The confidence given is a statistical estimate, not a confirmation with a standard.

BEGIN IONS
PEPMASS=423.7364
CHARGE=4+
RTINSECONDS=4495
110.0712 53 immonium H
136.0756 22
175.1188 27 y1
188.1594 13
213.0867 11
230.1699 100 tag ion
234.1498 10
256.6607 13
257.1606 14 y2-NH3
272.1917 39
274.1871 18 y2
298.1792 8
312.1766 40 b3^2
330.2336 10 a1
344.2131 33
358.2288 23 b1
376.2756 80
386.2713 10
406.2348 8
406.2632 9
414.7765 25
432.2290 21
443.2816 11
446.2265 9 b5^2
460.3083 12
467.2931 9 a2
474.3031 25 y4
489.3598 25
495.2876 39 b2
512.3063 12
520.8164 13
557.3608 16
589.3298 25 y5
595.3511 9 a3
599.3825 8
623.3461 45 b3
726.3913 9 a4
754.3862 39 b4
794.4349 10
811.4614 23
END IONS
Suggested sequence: [+229.1629]-QHQMHLVDSIVR
Confidence in the match: 99%
Chemical formula: C70[13C]4H123N22[15N]O20S
Monoisotopic mass: 1690.9140 Da
Share of listed intensity explained: 53%
Cleavages seen: 9 of 11
Precursor neutral mass: 1690.916 Da

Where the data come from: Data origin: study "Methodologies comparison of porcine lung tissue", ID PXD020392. Sample from Sus scrofa domesticus. Conditions of this sample: material: lung tissue; tmt mix: control and hydrogen sulfide inhalation lung samples; fraction: fraction 4. Proteins were cut into peptides with trypsin. These are HCD spectra acquired on Orbitrap Fusion Lumos.